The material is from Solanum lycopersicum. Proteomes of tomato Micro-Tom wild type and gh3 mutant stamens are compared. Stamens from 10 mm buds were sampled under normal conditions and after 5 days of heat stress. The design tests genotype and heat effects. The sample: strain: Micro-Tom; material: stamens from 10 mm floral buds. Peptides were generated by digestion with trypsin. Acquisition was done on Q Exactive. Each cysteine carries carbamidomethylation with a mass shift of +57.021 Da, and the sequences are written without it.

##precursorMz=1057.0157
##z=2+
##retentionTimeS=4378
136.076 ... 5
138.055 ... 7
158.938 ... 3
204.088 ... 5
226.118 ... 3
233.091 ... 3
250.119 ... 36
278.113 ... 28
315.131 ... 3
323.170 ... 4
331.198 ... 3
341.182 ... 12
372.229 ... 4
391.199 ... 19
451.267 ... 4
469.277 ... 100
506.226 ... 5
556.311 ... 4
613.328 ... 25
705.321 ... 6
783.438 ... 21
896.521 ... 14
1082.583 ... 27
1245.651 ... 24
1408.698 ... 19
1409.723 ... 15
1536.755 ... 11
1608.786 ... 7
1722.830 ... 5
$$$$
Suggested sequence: NYLDAQYYGEIGIGSPPQK [99%]
Modified residues: none
Calculated mass: 2112.0164 Da
Error: +0.2 ppm
Share of listed intensity explained: 87%
Order not shown by the fragments: N1-Y2, G9-E10, G12-I13, P17-K19
What each peak is: 136.076 imm. Y, 226.118 PQ internal, 250.119 a2, 278.113 b2, 315.131 DAQ internal, 323.170 PPQ internal, 372.229 y3, 391.199 b3, 451.267 y4-H2O, 469.277 y4, 506.226 b4, 556.311 y5, 613.328 y6, 705.321 b6, 783.438 y8, 896.521 y9, 1082.583 y11, 1245.651 y12, 1408.698 y13, 1536.755 y14, 1722.830 y16